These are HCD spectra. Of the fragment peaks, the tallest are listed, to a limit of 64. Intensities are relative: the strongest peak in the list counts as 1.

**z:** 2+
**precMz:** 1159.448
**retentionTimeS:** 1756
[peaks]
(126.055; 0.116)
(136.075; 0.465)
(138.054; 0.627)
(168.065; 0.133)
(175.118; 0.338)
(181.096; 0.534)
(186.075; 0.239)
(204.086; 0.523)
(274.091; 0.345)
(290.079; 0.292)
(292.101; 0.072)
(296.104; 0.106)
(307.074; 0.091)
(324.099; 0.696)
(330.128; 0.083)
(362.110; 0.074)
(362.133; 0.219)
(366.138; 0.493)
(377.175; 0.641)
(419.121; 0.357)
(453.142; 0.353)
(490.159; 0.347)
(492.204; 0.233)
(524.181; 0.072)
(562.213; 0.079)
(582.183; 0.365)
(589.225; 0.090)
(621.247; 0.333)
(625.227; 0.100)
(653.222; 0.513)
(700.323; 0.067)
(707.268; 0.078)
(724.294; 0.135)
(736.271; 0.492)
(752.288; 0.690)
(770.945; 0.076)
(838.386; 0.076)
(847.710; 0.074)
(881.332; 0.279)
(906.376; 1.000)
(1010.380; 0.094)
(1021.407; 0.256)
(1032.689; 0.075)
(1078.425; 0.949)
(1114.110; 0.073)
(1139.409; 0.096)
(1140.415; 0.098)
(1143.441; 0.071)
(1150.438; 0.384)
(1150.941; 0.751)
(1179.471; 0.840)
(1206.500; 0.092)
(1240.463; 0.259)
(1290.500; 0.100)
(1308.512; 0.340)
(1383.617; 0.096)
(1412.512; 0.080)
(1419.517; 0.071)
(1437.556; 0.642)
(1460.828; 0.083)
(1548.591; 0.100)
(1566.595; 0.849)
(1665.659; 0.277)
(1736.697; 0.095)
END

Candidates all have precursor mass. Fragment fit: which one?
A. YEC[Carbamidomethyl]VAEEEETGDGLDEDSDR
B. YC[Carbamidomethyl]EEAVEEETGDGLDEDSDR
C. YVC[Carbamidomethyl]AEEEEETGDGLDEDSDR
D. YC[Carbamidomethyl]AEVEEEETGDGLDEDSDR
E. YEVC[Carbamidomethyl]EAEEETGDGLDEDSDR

Candidate B. Count the b and y ions that match: 19 for A, 24 for B, 18 for C, 20 for D and 18 for E.

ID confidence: firm, 99%
Peak assignments: 175.118 -> y1; 377.175 -> y3; 492.204 -> y4; 621.247 -> y5; 736.271 -> y6; 906.376 -> y8; 1021.407 -> y9; 1078.425 -> y10; 1179.471 -> y11; 1308.512 -> y12; 1437.556 -> y13; 1566.595 -> y14; 1665.659 -> y15; 1736.697 -> y16; 324.099 -> b2; 453.142 -> b3; 582.183 -> b4; 653.222 -> b5; 752.288 -> b6; 881.332 -> b7; 1010.380 -> b8; 1139.409 -> b9; 1240.463 -> b10; 1412.512 -> b12; 1290.500 -> y12-H2O; 1548.591 -> y14-H2O; 296.104 -> a2; 625.227 -> a5; 724.294 -> a6; 1150.438 -> p-H2O++; 1150.941 -> p-NH3++; 290.079 -> internal-C[Carbamidomethyl]E; 330.128 -> internal-EEA; 419.121 -> internal-C[Carbamidomethyl]EE; 490.159 -> internal-C[Carbamidomethyl]EEA; 136.075 -> Imm-Y; 1140.415 -> b9 M+1